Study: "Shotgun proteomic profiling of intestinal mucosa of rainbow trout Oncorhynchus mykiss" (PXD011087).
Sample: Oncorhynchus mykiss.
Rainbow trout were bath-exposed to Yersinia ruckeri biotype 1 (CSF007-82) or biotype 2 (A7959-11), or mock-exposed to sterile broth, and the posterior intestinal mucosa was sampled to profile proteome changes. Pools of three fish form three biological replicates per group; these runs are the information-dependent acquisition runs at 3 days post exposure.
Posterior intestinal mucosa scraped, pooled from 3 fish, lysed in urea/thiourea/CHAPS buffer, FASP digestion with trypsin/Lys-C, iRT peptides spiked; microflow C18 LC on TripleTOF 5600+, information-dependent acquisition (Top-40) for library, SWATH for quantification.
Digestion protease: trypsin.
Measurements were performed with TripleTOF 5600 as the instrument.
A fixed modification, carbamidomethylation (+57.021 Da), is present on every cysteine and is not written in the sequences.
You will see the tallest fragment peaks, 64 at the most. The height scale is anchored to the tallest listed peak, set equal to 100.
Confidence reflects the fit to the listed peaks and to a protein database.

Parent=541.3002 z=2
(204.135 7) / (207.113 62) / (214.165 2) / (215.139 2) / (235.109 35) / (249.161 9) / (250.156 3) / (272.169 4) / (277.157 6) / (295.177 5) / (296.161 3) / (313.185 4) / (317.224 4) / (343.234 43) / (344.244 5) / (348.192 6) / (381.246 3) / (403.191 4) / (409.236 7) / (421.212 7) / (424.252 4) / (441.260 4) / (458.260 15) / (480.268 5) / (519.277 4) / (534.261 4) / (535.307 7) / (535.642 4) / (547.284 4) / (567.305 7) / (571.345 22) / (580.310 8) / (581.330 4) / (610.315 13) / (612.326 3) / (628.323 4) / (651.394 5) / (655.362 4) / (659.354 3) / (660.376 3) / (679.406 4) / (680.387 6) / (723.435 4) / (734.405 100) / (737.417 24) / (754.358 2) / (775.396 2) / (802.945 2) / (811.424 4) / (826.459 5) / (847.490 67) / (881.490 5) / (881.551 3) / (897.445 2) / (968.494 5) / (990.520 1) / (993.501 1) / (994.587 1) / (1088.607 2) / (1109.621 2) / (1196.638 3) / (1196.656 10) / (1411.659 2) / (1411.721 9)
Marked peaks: 207.113 a2, 235.109 b2, 249.161 int. IY-CO, 277.157 int. IY, 343.234 y3, 348.192 b3, 424.252 y7^2, 458.260 y4, 571.345 y5, 734.405 y6, 847.490 y7
Rank 1: SFIYIDPVK
Estimated confidence: 99%
Mods: none; Cleavages seen: 5 of 8; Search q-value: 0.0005